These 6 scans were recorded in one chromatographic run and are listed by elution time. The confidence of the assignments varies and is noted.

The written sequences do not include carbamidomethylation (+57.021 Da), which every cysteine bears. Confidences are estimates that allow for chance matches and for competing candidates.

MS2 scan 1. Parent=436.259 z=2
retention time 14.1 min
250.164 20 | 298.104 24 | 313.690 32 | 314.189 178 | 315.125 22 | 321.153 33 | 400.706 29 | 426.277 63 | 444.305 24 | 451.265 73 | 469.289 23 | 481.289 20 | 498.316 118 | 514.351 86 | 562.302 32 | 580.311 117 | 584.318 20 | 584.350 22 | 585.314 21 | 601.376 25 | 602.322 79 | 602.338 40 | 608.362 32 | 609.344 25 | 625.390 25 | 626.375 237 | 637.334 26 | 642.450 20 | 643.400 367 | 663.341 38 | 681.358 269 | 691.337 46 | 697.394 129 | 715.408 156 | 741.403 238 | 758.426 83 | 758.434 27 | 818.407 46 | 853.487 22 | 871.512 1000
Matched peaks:
- 444.305: y3+ +LRR
- 643.400: y5+ +QA
- 758.426: y6+ +D
- 697.394: b6+
- 314.189: y2-NH3+
- 498.316: y4-NH3+
- 626.375: y5-NH3+
- 313.690: y5-NH3++
- 741.403: y6-NH3+
- 871.512: parent+
- 469.289: int(QALR)
Match: IDQALRR - 0.85

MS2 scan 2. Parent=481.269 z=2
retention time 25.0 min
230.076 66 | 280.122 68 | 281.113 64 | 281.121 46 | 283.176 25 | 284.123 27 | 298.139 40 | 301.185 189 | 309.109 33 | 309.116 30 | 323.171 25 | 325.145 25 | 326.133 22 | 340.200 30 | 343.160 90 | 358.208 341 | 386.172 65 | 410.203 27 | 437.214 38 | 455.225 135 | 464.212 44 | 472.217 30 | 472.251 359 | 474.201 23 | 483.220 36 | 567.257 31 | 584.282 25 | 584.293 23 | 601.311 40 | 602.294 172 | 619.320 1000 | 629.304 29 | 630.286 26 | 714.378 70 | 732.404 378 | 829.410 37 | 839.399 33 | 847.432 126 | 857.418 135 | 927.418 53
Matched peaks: nothing assigned
Match: no reliable match
Seems to contain ions of: NDIFNGPGK (2+), giving b2+ 230.076, y3+ 301.185, b3+ 343.160, y4+ 358.208, y5+ 472.251, y6+ 619.320, y7+ 732.404, y8+ 847.432

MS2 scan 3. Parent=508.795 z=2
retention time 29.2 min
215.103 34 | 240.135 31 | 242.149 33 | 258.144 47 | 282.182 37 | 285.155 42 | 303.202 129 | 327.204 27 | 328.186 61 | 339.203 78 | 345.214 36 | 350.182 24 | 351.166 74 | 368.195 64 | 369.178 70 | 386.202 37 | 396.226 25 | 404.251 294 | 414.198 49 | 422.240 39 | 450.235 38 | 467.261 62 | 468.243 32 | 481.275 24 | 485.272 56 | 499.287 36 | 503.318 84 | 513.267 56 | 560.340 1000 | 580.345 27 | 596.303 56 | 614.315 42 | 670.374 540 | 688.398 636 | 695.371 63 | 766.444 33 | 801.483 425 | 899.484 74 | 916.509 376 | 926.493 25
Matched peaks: nothing assigned
Match: no peptide assigned
Seems to contain ions of: VDIQGVTVGK (2+), giving b2+ 215.103, y3+ 303.202, b3+ 328.186, y4+ 404.251, y5+ 503.318, b5+ 513.267, y6+ 560.340, y7+ 688.398, y8+ 801.483, y9+ 916.509

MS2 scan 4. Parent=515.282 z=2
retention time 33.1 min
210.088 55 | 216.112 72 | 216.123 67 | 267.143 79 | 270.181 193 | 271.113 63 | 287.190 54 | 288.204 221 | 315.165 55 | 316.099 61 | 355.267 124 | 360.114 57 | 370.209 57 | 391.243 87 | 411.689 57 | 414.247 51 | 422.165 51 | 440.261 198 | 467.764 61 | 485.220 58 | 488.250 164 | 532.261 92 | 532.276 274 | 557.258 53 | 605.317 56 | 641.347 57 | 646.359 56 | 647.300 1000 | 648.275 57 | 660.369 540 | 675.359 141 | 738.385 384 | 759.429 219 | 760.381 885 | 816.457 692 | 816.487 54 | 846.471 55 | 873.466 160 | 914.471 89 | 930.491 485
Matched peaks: nothing assigned
Match: not identified

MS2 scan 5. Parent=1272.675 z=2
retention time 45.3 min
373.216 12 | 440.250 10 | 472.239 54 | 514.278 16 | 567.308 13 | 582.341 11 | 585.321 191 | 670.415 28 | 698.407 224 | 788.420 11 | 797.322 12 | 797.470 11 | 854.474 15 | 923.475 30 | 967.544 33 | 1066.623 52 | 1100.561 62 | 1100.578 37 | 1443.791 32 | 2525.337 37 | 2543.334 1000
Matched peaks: nothing assigned
Match: unidentified

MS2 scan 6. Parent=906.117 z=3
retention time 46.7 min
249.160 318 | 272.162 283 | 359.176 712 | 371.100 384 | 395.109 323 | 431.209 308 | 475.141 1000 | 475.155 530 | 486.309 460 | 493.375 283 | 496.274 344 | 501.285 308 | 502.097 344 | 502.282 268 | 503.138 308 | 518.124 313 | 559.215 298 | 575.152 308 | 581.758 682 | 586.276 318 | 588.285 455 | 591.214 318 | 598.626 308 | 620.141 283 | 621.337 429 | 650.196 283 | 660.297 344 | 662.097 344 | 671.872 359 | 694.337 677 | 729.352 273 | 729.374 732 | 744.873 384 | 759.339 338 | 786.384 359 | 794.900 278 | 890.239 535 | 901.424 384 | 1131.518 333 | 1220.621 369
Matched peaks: nothing assigned
Match: no confident match

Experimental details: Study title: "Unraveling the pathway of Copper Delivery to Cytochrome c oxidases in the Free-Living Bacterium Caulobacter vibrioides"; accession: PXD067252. Sample organism: Caulobacter vibrioides NA1000. Sample details: strain: NA1000; material: whole cells. Enzymatic digestion was performed using trypsin. The instrument in this experiment was timsTOF Pro.